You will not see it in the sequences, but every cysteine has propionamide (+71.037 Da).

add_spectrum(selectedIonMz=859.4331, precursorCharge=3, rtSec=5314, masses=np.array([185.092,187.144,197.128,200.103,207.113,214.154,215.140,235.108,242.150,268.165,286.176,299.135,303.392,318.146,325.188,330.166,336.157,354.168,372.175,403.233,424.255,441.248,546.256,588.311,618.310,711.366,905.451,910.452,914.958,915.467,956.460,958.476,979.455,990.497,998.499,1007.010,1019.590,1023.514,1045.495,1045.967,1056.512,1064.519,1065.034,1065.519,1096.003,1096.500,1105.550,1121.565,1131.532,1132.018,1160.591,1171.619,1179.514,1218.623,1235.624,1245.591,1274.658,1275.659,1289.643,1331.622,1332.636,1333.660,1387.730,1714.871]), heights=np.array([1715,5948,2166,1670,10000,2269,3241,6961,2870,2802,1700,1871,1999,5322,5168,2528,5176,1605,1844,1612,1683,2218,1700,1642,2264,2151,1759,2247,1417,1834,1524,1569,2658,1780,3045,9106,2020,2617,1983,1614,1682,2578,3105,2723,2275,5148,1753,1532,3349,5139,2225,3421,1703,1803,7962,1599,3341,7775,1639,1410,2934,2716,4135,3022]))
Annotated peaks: {"441.248": "y3", "588.311": "y4", "910.452": "y7", "1160.591": "y9", "1274.658": "y10", "1387.730": "y11", "1714.871": "y14", "914.958": "y15 2+", "958.476": "y16 2+", "1007.010": "y17 2+", "1064.519": "y18 2+", "235.108": "b2", "336.157": "b3", "998.499": "y17-NH3 2+", "318.146": "b3-H2O", "546.256": "b5-H2O", "207.113": "a2", "299.135": "int. PSN", "330.166": "int. TID", "915.467": "y15 2+ iso1"}
Ranked matches:
  AYTIDPSNPMVLNHLANHFFFK, confident
Mods: none
Chemical formula: C121H174N30O31S
Calculated monoisotopic mass: 2575.2682 Da
Bond coverage: 13 of 21
Protein: RNA polymerase-associated protein CTR9 homolog (CTR9, Q6PD62)

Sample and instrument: In terms of species, the sample is from Homo sapiens. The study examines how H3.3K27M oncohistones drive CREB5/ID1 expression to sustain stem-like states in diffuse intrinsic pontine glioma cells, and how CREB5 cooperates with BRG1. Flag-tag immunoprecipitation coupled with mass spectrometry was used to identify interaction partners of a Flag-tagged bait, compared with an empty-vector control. The sample: material: anti-Flag immunoprecipitate from whole-cell lysate; extract: Flag affinity pull-down, SDS-PAGE gel bands. Digested with trypsin. Mass spectrometer Q Exactive HF, fragmentation HCD.